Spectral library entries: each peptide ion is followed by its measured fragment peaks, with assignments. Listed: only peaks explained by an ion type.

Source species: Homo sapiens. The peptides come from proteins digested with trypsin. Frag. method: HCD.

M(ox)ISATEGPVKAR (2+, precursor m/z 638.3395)
```text
175.119 <8> [y1]
197.128 <9> [b2-CH4SO]
233.132 <82> [a2]
246.156 <10> [y2]
261.127 <36> [b2]
348.161 <6> [b3]
374.251 <6> [y3]
508.276 <19> [y10^2]
570.376 <12> [y5]
606.345 <11> [parent-CH4SO^2]
627.393 <100> [y6]
756.438 <43> [y7]
857.481 <41> [y8]
928.522 <31> [y9]
997.536 <10> [y10-H2O]
1015.555 <89> [y10]
```
ID confidence: very strong

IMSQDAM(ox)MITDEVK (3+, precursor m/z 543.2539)
```text
129.103 <7> [y1-H2O]
130.087 <6> [y1-NH3]
147.113 <14> [y1]
216.099 <13> [int(SQ)]
217.083 <10> [int(TD)]
217.138 <51> [a2]
219.080 <5> [int(MS)]
245.078 <5> [int(DE)]
245.133 <17> [b2]
246.182 <24> [y2]
331.126 <17> [int(SQD)]
332.165 <4> [b3]
334.108 <8> [int(DAM(ox))]
346.126 <27> [int(TDE)]
357.215 <11> [y3-H2O]
375.225 <8> [y3]
392.170 <4> [int(M(ox)MI)]
402.164 <5> [int(SQDA)]
445.195 <9> [int(TDEV)]
459.208 <6> [int(ITDE)]
460.228 <5> [b4]
462.166 <7> [int(MSQD)]
490.252 <15> [y4]
557.244 <6> [b5-H2O]
575.252 <20> [b5]
591.301 <100> [y5]
628.279 <9> [b6-H2O]
646.289 <19> [b6]
704.385 <49> [y6]
729.327 <5> [b7-CH4SO]
775.314 <6> [b7-H2O]
793.325 <16> [b7]
835.426 <54> [y7]
918.463 <6> [y8-CH4SO]
924.369 <5> [b8]
982.461 <7> [y8]
1104.528 <6> [y10-CH4SO]
1168.530 <7> [y10]
```
ID confidence: very strong